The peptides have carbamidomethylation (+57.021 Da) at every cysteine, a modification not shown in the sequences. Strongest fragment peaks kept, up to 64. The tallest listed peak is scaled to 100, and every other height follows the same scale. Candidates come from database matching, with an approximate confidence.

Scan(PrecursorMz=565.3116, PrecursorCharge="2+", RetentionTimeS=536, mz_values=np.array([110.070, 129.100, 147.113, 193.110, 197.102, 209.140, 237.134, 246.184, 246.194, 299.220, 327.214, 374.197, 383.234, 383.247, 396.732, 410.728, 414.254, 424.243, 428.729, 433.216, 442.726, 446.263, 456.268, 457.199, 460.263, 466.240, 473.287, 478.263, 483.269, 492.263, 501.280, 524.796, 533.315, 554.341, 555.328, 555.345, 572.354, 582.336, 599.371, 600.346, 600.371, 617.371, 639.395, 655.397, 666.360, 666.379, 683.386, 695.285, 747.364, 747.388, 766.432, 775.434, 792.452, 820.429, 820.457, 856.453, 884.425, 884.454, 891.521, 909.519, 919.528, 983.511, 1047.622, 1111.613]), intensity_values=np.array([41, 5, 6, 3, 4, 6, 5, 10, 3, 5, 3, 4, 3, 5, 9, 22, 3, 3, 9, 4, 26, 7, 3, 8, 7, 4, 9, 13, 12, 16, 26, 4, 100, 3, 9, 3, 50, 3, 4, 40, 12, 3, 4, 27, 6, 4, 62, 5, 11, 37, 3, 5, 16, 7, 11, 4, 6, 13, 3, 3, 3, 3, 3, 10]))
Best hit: RGISSVM[+15.9949]HVK
Probability: 0.99
Modifications: oxidation on M7; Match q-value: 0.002; Precursor neutral mass: 1128.609 Da
What each peak is: {"110.070": "imm H", "147.113": "y1", "197.102": "b2-NH3", "246.184": "y2", "299.220": "a3", "327.214": "b3", "374.197": "b7++", "383.234": "y3", "442.726": "b8++", "473.287": "a5", "478.263": "y9-H2O++", "483.269": "b5-H2O", "492.263": "b9++", "501.280": "b5", "533.315": "precursor-CH4SO++", "572.354": "a6", "582.336": "b6-H2O", "600.346": "b6", "683.386": "b7-CH4SO", "747.388": "b7", "856.453": "a8", "884.454": "b8", "909.519": "y9-CH4SO", "983.511": "b9"}

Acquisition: Sample: Rattus rattus. Experimental condition: extract: purified megalin with co-purified proteins. Proteolytic enzyme: trypsin. Spectra were acquired on TripleTOF 5600.